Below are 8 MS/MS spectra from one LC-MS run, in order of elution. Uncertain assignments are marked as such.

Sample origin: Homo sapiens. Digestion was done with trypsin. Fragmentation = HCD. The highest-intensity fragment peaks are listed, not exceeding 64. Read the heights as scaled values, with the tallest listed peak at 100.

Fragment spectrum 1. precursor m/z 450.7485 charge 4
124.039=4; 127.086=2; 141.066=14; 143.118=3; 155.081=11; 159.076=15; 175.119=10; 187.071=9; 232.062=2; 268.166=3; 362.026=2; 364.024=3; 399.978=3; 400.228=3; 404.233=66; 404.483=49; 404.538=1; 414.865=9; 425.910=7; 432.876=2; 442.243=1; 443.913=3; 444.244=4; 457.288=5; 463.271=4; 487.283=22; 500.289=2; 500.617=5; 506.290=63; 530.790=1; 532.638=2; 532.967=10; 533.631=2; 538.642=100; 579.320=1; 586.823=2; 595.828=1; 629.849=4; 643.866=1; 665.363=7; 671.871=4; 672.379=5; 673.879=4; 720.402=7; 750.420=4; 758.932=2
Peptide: GEPGIAGHRGPTGRPGKR
Estimated confidence: high
Bonds covered: 8 of 17
Observed mass: 1798.965 Da
Peak assignments:
mz,ion
127.086,int. PG-CO
155.081,int. PG
159.076,a2
175.119,y1
187.071,b2
268.166,int. PGI
404.233,y16 4+
404.483,y16 4+ iso1
425.910,y12 3+
457.288,y4
463.271,y9 2+
487.283,y14 3+
506.290,y15 3+
538.642,y16 3+
629.849,y12-NH3 2+
665.363,y13-NH3 2+
673.879,y13 2+
750.420,y15-NH3 2+
758.932,y15 2+

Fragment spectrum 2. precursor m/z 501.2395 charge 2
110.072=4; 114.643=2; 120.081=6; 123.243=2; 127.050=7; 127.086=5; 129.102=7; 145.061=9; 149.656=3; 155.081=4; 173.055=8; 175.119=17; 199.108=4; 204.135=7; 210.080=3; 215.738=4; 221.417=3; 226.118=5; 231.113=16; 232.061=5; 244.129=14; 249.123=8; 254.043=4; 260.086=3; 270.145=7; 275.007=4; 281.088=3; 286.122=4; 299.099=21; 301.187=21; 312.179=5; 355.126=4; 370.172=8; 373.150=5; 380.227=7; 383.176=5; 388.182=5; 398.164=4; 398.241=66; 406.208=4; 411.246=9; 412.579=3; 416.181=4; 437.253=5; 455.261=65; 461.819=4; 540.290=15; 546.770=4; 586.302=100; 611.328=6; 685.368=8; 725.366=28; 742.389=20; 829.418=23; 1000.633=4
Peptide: GDSGVMGPPGK
Estimated confidence: very high
Bonds covered: 8 of 10
Observed mass: 1000.464 Da
Peak assignments:
mz,ion
127.086,int. GP-CO
129.102,y1-H2O
145.061,a2
155.081,int. GP
173.055,b2
204.135,y2
226.118,int. SGV-H2O
244.129,int. SGV
260.086,b3
286.122,int. MGP
299.099,b4-H2O
301.187,y3
380.227,y4-H2O
383.176,int. MGPP
388.182,a5
398.164,b5-H2O
398.241,y4
406.208,y9-H2O 2+
416.181,b5
455.261,y5
586.302,y6
685.368,y7
725.366,y8-NH3
742.389,y8
829.418,y9

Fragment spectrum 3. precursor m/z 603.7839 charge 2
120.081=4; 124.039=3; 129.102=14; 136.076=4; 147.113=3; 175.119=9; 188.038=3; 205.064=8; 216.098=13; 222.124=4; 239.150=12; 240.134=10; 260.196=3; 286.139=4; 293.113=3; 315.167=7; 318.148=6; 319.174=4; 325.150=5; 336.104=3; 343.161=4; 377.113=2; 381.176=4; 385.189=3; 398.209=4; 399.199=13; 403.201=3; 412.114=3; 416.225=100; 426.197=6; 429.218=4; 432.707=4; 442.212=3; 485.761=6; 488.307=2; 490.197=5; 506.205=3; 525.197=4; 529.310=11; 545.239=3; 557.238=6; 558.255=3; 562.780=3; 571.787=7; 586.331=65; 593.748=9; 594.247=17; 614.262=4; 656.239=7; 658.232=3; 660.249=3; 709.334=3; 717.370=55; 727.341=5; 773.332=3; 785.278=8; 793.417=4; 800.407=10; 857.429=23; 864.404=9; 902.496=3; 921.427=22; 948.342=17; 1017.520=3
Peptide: GDLGM(ox)MGLPGSR
Estimated confidence: very high
Bonds covered: 8 of 11
Observed mass: 1205.553 Da
Peak assignments:
mz,ion
175.119,y1
205.064,int. GM(ox)
286.139,b3
315.167,a4
318.148,int. LGM(ox)
319.174,y3
325.150,b4-H2O
336.104,int. GM(ox)M
343.161,b4
399.199,y4-NH3
416.225,y4
426.197,b5-CH4SO
432.707,y8 2+
490.197,b5
529.310,y5
557.238,b6-CH4SO
571.787,parent-CH4SO 2+
586.331,y6
614.262,b7-CH4SO
660.249,b7-H2O
717.370,y7
727.341,b8-CH4SO
773.332,b8-H2O
800.407,y8-CH4SO
857.429,y9-CH4SO
864.404,y8
921.427,y9

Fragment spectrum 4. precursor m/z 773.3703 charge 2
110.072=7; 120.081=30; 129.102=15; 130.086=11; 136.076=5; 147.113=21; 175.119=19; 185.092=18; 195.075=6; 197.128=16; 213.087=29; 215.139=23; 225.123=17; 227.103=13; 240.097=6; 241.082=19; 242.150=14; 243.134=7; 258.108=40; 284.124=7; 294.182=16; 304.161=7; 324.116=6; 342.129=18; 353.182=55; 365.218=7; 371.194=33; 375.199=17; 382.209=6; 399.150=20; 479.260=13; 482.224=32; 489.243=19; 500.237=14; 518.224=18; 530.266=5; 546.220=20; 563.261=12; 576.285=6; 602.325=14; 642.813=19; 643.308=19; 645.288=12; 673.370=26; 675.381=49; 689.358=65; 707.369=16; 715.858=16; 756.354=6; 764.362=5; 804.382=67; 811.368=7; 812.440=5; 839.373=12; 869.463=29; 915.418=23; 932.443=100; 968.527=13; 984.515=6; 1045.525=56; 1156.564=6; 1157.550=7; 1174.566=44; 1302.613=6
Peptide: ELQELQDSLNAER selected as M+1
Estimated confidence: high
Bonds covered: 11 of 12
Observed mass: 1544.726 Da (M+1 peak)
Peak assignments:
mz,ion
175.119,y1
215.139,a2
225.123,b2-H2O
240.097,int. QE-H2O
242.150,int. LQ
243.134,b2
258.108,int. QE
304.161,y2
353.182,b3-H2O
371.194,b3
375.199,y3
482.224,b4-H2O
489.243,y4
500.237,b4
602.325,y5
642.813,y11-H2O 2+
643.308,y11-NH3 2+
689.358,y6
764.362,parent-NH3 2+
804.382,y7
839.373,b7-NH3
915.418,y8-NH3
932.443,y8
1045.525,y9
1156.564,y10-H2O
1157.550,y10-NH3
1174.566,y10

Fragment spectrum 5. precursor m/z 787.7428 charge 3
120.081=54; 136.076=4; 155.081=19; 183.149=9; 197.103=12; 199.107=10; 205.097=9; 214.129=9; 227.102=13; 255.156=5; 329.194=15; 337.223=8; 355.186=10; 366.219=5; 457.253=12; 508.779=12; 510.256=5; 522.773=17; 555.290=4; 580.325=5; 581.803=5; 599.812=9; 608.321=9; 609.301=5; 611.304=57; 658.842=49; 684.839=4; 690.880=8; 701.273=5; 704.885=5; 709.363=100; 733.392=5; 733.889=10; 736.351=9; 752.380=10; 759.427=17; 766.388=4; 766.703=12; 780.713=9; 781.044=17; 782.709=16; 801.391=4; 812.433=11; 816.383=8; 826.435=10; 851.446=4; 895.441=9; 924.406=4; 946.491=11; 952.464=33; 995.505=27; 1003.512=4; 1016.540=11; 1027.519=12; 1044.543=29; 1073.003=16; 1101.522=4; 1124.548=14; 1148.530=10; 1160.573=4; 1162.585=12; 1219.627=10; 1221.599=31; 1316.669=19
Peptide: (ac)-GRPGPPGVPGMPGPIGWPGPEGPR
Estimated confidence: high
Bonds covered: 9 of 23
Observed mass: 2360.207 Da
Peak assignments:
mz,ion
329.194,y3
355.186,y7 2+
555.290,y5
581.803,y11 2+
608.321,int. PGPIGW
658.842,y13 2+
709.363,y7
733.889,b16 2+
801.391,y16 2+
895.441,y8
952.464,y9
1027.519,b11-H2O
1044.543,y22-H2O 2+
1162.585,y11
1219.627,y12
1316.669,y13

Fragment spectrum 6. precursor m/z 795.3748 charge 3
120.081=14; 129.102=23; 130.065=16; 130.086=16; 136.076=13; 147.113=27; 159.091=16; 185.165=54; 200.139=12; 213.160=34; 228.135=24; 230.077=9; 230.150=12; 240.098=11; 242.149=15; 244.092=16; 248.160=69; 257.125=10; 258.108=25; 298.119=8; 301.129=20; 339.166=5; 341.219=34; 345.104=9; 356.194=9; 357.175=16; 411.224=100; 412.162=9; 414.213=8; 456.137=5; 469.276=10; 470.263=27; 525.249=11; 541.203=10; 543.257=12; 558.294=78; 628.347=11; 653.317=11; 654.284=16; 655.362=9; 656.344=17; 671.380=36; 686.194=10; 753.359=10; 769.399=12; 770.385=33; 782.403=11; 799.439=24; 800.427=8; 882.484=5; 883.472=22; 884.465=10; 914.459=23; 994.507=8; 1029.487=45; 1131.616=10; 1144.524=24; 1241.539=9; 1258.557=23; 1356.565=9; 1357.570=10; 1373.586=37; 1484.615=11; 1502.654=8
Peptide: IVQQ(deam)WNLQDNDDDQLFYTK
Estimated confidence: low
Close rivals: IVQQWN(deam)LQDNDDDQLFYTK, very low
The peaks do not settle the modification site.
Observed mass: 2383.103 Da
Peak assignments (top candidate):
mz,ion
120.081,imm. F
129.102,y1-H2O
130.086,y1-NH3
136.076,imm. Y
147.113,y1
159.091,imm. W
185.165,a2
200.139,int. VQ-CO
213.160,b2
228.135,int. VQ
230.077,int. DN
230.150,y2-H2O
242.149,int. LQ
244.092,int. QD
248.160,y2
258.108,int. QQ(deam)
301.129,int. WN
341.219,b3
345.104,int. DND
356.194,int. NLQ
357.175,int. VQQ(deam)
411.224,y3
414.213,int. WNL
470.263,b4
543.257,int. VQQ(deam)W
558.294,y4
628.347,a5
656.344,b5
671.380,y5
753.359,b6-NH3
770.385,b6
782.403,y6-NH3
799.439,y6
883.472,b7
914.459,y7
994.507,b8-NH3
1029.487,y8
1144.524,y9
1241.539,y10-NH3
1258.557,y10
1356.565,y11-NH3
1357.570,y11-NH3 iso1
1373.586,y11
1484.615,y12-NH3

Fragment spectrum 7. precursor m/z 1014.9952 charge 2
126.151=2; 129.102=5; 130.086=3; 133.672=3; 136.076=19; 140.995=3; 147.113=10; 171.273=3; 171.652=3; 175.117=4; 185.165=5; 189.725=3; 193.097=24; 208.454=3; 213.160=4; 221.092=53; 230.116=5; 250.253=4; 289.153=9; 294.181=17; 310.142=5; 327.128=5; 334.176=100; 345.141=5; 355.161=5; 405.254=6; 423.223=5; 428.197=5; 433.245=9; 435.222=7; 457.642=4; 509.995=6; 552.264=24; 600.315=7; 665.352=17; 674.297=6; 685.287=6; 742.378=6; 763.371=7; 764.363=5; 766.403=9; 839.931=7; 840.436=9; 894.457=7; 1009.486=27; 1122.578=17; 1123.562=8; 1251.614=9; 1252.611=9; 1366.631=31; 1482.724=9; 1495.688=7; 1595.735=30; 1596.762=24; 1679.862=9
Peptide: GYLVTQDELDQTLEEFK selected as M+1
Estimated confidence: high
Bonds covered: 14 of 16
Observed mass: 2027.976 Da (M+1 peak)
Peak assignments:
mz,ion
129.102,y1-H2O
130.086,y1-NH3
136.076,imm. Y
147.113,y1
185.165,int. LV-CO
193.097,a2
213.160,int. LV
221.092,b2
230.116,int. TQ
294.181,y2
327.128,int. TQD-H2O
334.176,b3
345.141,int. TQD
423.223,y3
433.245,b4
552.264,y4
665.352,y5
766.403,y6
894.457,y7
1009.486,y8
1122.578,y9
1251.614,y10
1252.611,y10 iso1
1366.631,y11
1595.735,y13

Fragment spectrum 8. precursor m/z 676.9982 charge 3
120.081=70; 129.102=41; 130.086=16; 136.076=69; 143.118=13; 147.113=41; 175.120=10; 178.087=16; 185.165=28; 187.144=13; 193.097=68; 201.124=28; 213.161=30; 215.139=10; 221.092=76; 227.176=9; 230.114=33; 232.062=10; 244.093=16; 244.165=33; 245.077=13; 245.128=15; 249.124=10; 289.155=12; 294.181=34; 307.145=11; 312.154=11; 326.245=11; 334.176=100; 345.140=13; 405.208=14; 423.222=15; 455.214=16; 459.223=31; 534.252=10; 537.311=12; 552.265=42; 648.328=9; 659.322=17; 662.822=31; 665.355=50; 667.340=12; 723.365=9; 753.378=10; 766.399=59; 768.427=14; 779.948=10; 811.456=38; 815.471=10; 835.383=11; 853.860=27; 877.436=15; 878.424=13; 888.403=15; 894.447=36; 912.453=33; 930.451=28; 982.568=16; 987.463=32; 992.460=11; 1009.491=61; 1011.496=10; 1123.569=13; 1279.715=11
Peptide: GYLVTQDELDQTLEEFK selected as M+1
Estimated confidence: high
Bonds covered: 10 of 16
Observed mass: 2027.973 Da (M+1 peak)
Peak assignments:
mz,ion
120.081,imm. F
129.102,y1-H2O
130.086,y1-NH3
136.076,imm. Y
147.113,y1
185.165,int. LV-CO
187.144,int. TL-CO
193.097,a2
201.124,int. VT
213.161,int. LV
215.139,int. TL
221.092,b2
230.114,int. TQ
244.093,int. QD
245.077,int. DE
294.181,y2
334.176,b3
345.140,int. TQD
405.208,y3-H2O
423.222,y3
534.252,y4-H2O
552.265,y4
648.328,y5-NH3
665.355,y5
766.399,y6
877.436,y7-NH3
888.403,b8-H2O
894.447,y7
992.460,y8-NH3
1009.491,y8